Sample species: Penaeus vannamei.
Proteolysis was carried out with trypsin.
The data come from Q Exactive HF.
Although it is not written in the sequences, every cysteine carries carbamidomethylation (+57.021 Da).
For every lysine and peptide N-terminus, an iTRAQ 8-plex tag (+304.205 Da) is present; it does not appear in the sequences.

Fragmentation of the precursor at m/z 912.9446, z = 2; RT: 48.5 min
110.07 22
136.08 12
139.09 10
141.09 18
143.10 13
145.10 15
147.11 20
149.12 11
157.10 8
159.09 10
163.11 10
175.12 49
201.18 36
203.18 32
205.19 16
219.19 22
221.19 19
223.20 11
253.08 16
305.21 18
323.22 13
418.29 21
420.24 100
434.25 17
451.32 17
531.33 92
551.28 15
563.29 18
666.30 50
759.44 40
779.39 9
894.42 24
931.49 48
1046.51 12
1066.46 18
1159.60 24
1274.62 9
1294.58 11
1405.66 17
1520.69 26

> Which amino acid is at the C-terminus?
R, arginine.

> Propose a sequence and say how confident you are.
DMDLDGDLDALTAR
Match confidence: 99%

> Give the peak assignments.
y1 175.12
b1 420.24
y5 531.33
b2 551.28
b3 666.30
y7 759.44
b4 779.39
b5 894.42
y9 931.49
y10 1046.51
b7 1066.46
y11 1159.60
y12 1274.62
b9 1294.58
y13 1405.66

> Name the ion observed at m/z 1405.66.
m/z: 1405.66 | Ion: y13 | Description: the last 13 residues (MDLDGDLDALTAR), charge 1+

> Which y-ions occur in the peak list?
y1, y5, y7, y9, y10, y11, y12 and y13.